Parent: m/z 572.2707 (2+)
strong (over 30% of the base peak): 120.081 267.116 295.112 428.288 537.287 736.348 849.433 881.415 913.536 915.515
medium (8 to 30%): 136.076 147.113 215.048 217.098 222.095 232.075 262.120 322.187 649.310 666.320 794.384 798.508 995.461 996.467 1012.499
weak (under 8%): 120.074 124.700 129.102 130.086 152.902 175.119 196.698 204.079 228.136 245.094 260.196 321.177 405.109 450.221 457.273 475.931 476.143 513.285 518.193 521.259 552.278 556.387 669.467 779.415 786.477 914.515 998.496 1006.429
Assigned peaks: 129.102 = y1-18; 130.086 = y1-17; 136.076 = Imm-Y; 147.113 = y1; 267.116 = a2; 295.112 = b2; 321.177 = y3; 450.221 = y4; 521.259 = y5; 649.310 = y6; 736.348 = y7; 849.433 = y8; 995.461 = y9-17; 996.467 = y9-17 iso1; 1012.499 = y9
Likeliest peptide: MYLSQAESSK 99%
Molecular formula: C48H78N12O18S
Precursor mass error: -0.8 ppm
Explained intensity: 43%
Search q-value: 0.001
Source protein: HEAT repeat-containing protein 6 (LOC113499079, A0A7E5W3L4)
Position in protein: 448-457

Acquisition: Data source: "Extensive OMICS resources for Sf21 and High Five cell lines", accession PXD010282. The study's record names Spodoptera frugiperda and Trichoplusia ni. Sample details: strain: High Five; material: cells; extract: tryptic peptides, high pH reversed-phase prefractionated; method: MaxQuant Andromeda peak list, HCD FTMS. Digestion was done with trypsin. Charge deconvolution was applied to those fragments whose charge was readable.